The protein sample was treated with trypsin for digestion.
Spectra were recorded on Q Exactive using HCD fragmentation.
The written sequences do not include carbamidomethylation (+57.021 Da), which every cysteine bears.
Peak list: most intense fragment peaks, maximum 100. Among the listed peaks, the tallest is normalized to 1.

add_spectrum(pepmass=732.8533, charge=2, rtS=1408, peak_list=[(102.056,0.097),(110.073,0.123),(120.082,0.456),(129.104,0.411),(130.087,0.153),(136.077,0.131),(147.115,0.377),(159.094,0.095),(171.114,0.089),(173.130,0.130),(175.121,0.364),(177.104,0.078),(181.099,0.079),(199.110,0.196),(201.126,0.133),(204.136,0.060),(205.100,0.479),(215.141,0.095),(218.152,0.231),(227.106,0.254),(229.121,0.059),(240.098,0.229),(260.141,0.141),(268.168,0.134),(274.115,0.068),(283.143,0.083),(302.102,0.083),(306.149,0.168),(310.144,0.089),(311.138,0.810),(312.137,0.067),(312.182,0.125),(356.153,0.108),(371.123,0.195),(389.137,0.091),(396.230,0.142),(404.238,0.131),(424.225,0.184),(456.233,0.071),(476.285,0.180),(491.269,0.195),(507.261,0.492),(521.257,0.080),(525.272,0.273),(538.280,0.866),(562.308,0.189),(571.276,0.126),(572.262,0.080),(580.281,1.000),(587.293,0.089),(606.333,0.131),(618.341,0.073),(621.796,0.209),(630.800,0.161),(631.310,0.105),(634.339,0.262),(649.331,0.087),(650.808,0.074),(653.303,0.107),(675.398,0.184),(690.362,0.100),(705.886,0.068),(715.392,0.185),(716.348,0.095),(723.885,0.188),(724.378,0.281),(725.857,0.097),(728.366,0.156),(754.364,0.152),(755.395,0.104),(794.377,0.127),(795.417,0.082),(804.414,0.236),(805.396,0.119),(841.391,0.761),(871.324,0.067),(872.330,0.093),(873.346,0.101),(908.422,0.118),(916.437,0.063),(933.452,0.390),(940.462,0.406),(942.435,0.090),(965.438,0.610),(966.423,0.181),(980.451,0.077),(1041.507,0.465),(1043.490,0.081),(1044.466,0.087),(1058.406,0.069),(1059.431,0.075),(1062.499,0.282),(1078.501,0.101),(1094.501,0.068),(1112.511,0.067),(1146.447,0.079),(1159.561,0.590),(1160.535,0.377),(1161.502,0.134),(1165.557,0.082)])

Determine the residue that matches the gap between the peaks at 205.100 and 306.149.
The difference is 101.049, which corresponds to threonine (T), residue mass 101.048.

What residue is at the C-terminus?
The residue is lysine (K).

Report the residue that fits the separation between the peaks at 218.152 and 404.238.
gap=186.086; residue=tryptophan (W); residue mass=186.079

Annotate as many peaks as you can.
147.115: y1 +K; 218.152: y2 +A; 404.238: y3 +W; 491.269: y4 +S; 562.308: y5 +A; 690.362: y6 +Q; 804.414: y7 +N; 933.452: y8 +E; 1062.499: y9 +E; 1159.561: y10 +P; 580.281: y10++; 630.800: y11++ +T; 205.100: b2 +FG; 306.149: b3 +T; 129.104: y1-H2O; 130.087: y1-NH3; 201.126: y2-NH3; 916.437: y8-NH3; 571.276: y10-H2O++; 621.796: y11-H2O++; 650.808: y12-NH3++; 177.104: a2; 356.153: int PEE; 102.056: immonium E; 120.082: immonium F; 159.094: immonium W

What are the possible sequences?
FGTPEENQASWAK 99%